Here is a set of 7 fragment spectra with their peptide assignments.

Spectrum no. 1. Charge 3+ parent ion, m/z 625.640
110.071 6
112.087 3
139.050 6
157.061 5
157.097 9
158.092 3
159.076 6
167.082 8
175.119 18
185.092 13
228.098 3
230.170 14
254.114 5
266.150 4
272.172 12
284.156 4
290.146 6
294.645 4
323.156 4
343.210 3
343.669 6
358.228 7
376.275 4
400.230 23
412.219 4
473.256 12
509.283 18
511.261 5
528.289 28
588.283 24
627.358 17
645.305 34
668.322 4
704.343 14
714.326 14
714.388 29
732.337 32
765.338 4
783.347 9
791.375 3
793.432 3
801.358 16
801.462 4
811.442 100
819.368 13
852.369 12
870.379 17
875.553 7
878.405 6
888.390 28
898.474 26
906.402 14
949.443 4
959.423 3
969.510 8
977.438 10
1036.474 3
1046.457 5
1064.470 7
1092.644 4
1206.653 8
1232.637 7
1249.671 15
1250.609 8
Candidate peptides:
1) [TMT6plex]-QDDGSSSASPSVQGAPR [99%]
Ions assigned:
m/z 112.087: immonium R-17
m/z 157.097: internal SP-28
m/z 158.092: y1-17
m/z 159.076: internal SA
m/z 167.082: internal SP-18
m/z 175.119: y1
m/z 185.092: internal SP
m/z 230.170: tag ion
m/z 272.172: y2
m/z 343.210: y3
m/z 358.228: b1
m/z 400.230: y4
m/z 412.219: internal PSVQ
m/z 473.256: b2
m/z 511.261: y5-17
m/z 528.289: y5
m/z 588.283: b3
m/z 627.358: y6
m/z 645.305: b4
m/z 704.343: a5
m/z 714.326: b5-18
m/z 714.388: y7
m/z 732.337: b5
m/z 791.375: a6
m/z 793.432: y8-18
m/z 801.358: b6-18
m/z 811.442: y8
m/z 819.368: b6
m/z 878.405: a7
m/z 888.390: b7-18
m/z 898.474: y9
m/z 906.402: b7
m/z 949.443: a8
m/z 959.423: b8-18
m/z 969.510: y10
m/z 977.438: b8
m/z 1036.474: a9
m/z 1046.457: b9-18
m/z 1064.470: b9

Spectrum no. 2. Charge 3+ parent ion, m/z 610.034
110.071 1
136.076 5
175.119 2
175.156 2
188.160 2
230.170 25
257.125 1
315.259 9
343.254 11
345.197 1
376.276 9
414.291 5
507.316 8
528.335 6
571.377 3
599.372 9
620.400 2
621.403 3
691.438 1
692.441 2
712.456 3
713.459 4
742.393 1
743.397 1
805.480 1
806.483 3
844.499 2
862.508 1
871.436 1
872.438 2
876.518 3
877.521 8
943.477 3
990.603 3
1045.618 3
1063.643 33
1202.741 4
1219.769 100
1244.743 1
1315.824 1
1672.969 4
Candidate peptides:
1) [TMT6plex]-DMLLANK[TMT6plex]VPAAAR [90%]
Ions assigned:
m/z 175.119: y1
m/z 230.170: tag ion
m/z 345.197: b1
m/z 528.335: y8(2+)
m/z 1244.743: b7

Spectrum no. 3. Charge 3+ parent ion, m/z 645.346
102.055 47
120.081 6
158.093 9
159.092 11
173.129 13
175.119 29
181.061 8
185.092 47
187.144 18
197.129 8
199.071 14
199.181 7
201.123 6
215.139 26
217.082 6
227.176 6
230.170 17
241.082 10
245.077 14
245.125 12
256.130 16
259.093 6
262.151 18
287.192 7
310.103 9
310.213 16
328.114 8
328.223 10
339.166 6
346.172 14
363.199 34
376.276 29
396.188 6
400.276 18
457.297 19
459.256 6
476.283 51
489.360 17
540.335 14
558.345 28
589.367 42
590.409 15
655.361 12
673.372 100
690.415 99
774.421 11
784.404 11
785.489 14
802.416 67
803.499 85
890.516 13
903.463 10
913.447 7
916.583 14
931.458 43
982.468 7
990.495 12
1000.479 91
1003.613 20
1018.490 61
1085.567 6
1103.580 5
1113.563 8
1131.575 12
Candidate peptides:
1) [Acetyl]-AAATGPSFWLGNETLK[TMT6plex] [90%]
Ions assigned:
m/z 102.055: immonium E
m/z 120.081: immonium F
m/z 159.092: immonium W
m/z 185.092: b2
m/z 230.170: tag ion
m/z 256.130: b3
m/z 287.192: y3-17(2+)
m/z 339.166: b4-18
m/z 376.276: y1
m/z 396.188: b5-18
m/z 489.360: y2
m/z 590.409: y3
m/z 890.516: y6

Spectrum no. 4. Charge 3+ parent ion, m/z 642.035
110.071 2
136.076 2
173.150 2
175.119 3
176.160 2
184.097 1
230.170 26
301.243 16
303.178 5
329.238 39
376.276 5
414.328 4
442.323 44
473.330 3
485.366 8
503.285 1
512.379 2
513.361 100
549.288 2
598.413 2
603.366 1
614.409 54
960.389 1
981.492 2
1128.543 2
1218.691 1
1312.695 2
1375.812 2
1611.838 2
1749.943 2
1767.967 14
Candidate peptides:
1) [TMT6plex]-FGDYNK[TMT6plex]EVHK[TMT6plex] [90%]
Ions assigned:
m/z 110.071: immonium H
m/z 136.076: immonium Y
m/z 230.170: tag ion
m/z 376.276: y1
m/z 549.288: b3
m/z 1312.695: b7
m/z 1375.812: y7

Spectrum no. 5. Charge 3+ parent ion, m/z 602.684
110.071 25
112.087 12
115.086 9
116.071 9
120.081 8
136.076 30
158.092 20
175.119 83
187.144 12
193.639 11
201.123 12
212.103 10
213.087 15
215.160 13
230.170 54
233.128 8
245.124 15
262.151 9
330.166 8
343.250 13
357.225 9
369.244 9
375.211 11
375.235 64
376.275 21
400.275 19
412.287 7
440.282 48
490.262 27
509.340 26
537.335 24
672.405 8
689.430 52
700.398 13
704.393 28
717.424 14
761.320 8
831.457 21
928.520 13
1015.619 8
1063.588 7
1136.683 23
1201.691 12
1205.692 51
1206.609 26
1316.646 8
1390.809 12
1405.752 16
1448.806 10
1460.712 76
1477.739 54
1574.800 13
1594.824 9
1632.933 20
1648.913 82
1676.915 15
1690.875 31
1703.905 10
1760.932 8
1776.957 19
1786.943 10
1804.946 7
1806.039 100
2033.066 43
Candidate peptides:
1) [TMT6plex]-ADLEK[TMT6plex]LTSLSDR [90%]
Ions assigned:
m/z 112.087: immonium R-17
m/z 158.092: y1-17
m/z 175.119: y1
m/z 230.170: tag ion
m/z 490.262: y4
m/z 1015.619: b5
m/z 1390.809: y10
m/z 1806.039: parent

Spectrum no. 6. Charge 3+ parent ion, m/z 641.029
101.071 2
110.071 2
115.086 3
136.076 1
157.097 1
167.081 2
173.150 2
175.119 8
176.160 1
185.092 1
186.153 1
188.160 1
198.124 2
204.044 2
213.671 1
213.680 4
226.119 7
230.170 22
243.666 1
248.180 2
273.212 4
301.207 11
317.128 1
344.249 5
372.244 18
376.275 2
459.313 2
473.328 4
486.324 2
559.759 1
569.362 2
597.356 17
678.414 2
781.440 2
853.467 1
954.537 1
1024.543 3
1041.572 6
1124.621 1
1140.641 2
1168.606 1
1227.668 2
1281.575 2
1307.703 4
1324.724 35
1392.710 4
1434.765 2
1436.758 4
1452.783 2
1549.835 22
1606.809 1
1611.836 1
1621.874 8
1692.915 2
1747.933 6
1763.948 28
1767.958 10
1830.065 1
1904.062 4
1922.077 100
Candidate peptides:
1) [TMT6plex]-AAPQPSVSC[Carbamidomethyl]VYK[TMT6plex]R [99%]
Ions assigned:
m/z 101.071: immonium Q
m/z 136.076: immonium Y
m/z 175.119: y1
m/z 230.170: tag ion
m/z 273.212: a1
m/z 301.207: b1
m/z 344.249: a2
m/z 372.244: b2
m/z 569.362: a4
m/z 597.356: b4
m/z 678.414: y3-17
m/z 781.440: b6
m/z 954.537: y5
m/z 1024.543: y6-17
m/z 1041.572: y6
m/z 1140.641: y7
m/z 1227.668: y8
m/z 1307.703: y9-17
m/z 1324.724: y9
m/z 1434.765: y10-18
m/z 1452.783: y10
m/z 1549.835: y11

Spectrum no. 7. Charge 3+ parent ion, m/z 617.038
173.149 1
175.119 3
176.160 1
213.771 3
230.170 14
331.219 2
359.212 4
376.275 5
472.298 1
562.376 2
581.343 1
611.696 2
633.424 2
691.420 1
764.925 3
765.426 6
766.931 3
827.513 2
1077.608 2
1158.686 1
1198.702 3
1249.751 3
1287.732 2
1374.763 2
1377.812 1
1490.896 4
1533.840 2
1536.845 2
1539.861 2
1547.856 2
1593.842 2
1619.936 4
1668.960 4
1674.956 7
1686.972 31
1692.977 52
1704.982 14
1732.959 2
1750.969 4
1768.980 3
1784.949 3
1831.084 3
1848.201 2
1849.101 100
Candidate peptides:
1) [TMT6plex]-ELQSNK[TMT6plex]ESVK[TMT6plex] [90%]
Ions assigned:
m/z 230.170: tag ion
m/z 331.219: a1
m/z 359.212: b1
m/z 376.275: y1
m/z 472.298: b2
m/z 562.376: y3
m/z 691.420: y4
m/z 1158.686: b6
m/z 1249.751: y7
m/z 1287.732: b7
m/z 1374.763: b8
m/z 1377.812: y8
m/z 1490.896: y9
m/z 1849.101: parent

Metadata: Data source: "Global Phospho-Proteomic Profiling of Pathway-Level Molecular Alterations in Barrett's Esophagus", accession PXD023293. Species sampled: Homo sapiens. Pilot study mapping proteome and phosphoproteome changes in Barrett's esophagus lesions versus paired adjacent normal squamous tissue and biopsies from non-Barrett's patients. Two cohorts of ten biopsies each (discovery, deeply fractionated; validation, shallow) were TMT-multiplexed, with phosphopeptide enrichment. The sample was digested using trypsin. Measurements were performed with Q Exactive HF-X as the instrument. Note that fragments of known charge are reported as if singly charged.